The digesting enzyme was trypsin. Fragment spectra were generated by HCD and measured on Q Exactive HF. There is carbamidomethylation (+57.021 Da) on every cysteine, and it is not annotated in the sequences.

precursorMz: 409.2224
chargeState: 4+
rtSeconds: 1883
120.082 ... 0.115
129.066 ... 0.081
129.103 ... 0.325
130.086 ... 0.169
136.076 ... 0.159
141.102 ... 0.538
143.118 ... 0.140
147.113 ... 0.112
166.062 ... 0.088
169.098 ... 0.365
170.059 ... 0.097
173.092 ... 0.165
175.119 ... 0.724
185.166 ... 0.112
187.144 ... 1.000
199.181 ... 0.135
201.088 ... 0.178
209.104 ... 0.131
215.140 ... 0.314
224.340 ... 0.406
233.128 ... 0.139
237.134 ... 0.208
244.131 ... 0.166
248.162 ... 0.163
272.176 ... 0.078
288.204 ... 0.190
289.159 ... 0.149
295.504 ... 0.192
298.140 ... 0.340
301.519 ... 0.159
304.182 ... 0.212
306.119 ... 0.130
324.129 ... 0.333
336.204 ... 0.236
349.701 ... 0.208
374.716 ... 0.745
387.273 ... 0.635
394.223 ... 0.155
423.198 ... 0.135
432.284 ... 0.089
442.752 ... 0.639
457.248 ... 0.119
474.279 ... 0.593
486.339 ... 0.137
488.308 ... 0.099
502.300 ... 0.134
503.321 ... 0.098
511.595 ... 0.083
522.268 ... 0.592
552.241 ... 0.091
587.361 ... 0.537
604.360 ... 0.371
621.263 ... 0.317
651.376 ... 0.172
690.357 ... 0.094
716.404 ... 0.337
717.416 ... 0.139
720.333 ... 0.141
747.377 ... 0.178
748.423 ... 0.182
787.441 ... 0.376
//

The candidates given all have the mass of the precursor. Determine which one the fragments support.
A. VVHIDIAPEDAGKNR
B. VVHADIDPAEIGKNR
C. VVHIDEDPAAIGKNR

Selected: B, VVHADIDPAEIGKNR.

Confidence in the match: firm, 99%
Ions assigned:
175.119: y1
289.159: y2
295.504: y8^3
298.140: internal PAE
324.129: internal HAD
336.204: b3
349.701: y6-18^2
394.223: y7^2
423.198: internal VHAD
442.752: y8^2
457.248: y4-17
474.279: y4
522.268: b5
587.361: y5
716.404: y6
787.441: y7